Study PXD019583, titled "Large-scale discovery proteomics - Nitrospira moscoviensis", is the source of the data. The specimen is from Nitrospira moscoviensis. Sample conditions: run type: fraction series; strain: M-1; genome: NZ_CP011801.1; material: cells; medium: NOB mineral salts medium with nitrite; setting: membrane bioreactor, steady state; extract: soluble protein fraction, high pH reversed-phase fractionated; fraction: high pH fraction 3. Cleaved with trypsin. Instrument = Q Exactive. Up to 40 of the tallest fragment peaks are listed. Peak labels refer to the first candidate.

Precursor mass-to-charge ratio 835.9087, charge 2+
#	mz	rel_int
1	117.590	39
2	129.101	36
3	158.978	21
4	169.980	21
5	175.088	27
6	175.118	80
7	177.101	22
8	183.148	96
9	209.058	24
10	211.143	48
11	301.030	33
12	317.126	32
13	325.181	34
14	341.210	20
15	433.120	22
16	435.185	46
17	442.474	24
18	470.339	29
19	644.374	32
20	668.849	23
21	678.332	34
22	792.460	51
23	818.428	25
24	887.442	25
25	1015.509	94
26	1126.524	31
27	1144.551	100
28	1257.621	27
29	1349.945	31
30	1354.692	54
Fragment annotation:
175.09 → a2
175.12 → y1
183.15 → internal PI-CO
211.14 → internal PI
317.13 → b3
644.37 → y5
668.85 → y12-H2O++
887.44 → y7
1015.51 → y9
1126.52 → y10-H2O
1144.55 → y10
1257.62 → y11
1354.69 → y12
Sequence: MANPIEGAQDIVQER
Probability: 99%
Next best: none
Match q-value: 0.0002
From protein: Lipoprotein (NITMOv2_0150, A0A0K2G6N3)
Neutral mass: 1669.803 Da
Order not fixed by the main ion series: M1-N3, G7-A8, Q9-D10, I11-E14